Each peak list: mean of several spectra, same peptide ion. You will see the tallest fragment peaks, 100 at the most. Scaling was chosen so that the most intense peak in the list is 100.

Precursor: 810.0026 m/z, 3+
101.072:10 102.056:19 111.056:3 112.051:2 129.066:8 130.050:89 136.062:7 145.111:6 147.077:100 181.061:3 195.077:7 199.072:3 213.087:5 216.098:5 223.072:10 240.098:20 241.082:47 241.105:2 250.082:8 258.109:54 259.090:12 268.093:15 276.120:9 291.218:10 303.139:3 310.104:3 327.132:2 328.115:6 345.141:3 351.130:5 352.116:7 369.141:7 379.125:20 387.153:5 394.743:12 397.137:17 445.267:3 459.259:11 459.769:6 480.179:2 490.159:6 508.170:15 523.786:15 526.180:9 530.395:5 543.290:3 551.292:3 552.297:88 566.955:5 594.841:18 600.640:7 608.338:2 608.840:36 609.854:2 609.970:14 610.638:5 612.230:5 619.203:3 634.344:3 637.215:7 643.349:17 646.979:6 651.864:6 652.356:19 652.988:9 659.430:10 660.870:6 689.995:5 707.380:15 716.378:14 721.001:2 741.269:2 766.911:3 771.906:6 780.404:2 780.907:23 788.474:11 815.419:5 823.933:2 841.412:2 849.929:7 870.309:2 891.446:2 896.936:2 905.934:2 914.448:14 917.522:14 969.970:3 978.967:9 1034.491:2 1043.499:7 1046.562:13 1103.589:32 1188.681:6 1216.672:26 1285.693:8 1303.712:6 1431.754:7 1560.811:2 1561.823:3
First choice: (itraq4)-LK(itraq4)EEEEGISQES(ph)S(ph)EEEQ (prob. 0.98)
Mods: an iTRAQ 4-plex tag on the N-terminus, an iTRAQ 4-plex tag on K2, phosphorylation on S12 and phosphorylation on S13
Molecular formula: C87[13C]6H152N22[15N]2O47P2
Theoretical neutral mass: 2426.9859 Da
Intensity explained: 64%
Interpreted peaks:
mz,ion
101.072,immonium Q
102.056,immonium E
129.066,y1-18
130.050,y1-17
145.111,tag ion
147.077,y1
216.098,int. SQ
258.109,y2-18
259.090,y2-17
276.120,y2
327.132,int. SQE-18
345.141,int. SQE
387.153,y3-18
394.743,b4(2+)
459.259,b5(2+)
459.769,b5(2+) M+1
523.786,b6(2+)
530.395,b2
543.290,b7-18(2+)
552.297,b7(2+)
608.840,b8(2+)
643.349,b9-18(2+)
652.356,b9(2+)
659.430,b3
707.380,b10-18(2+)
716.378,b10(2+)
771.906,b11-18(2+)
780.907,b11(2+)
788.474,b4
815.419,b12-98(2+)
917.522,b5
1046.562,b6
1103.589,b7
1188.681,a8
1216.672,b8
1285.693,b9-18
1303.712,b9
1431.754,b10
1560.811,b11
1561.823,b11 M+1

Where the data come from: Sample organism: Mus musculus. Tandem mass spectra were obtained by HCD.